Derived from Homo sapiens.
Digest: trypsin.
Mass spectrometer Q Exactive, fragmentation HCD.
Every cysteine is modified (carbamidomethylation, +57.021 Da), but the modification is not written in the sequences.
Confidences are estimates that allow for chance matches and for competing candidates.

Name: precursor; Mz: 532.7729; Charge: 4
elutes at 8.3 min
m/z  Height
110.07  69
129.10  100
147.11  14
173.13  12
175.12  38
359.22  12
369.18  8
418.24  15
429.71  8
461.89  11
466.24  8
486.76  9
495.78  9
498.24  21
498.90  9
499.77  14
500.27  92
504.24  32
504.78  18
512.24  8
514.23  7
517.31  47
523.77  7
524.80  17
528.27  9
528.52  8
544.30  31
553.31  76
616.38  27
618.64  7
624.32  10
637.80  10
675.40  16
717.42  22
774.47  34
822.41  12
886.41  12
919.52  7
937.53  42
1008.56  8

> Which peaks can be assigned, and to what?
175.12 -> y1 +R; 418.24 -> y3 +KD; 517.31 -> y4 +V; 616.38 -> y5 +V; 717.42 -> y6 +T; 359.22 -> y6²⁺; 1008.56 -> y9 +PGH; 504.78 -> y9²⁺; 553.31 -> y10²⁺ +P; 624.32 -> y16³⁺; 886.41 -> b8; 512.24 -> b9²⁺ +H; 637.80 -> b12²⁺ +PPG; 495.78 -> y9-H2O²⁺; 544.30 -> y10-H2O²⁺; 822.41 -> b8-CH4SO; 528.27 -> p-H2O⁴⁺; 110.07 -> imm(H); 528.52 -> p-H2O⁴⁺ M+1

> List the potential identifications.
GSIKEM[+15.9949]SHHPPGHTVVKDR
Posterior probability: 0.99

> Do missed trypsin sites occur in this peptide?
The peptide has 2, after K4 and K17.

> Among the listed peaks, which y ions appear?
y1, y3, y4, y5, y6, y9, y10 and y16.

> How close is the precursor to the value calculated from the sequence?
A theoretical m/z of 532.7734 puts the error at -0.9 ppm.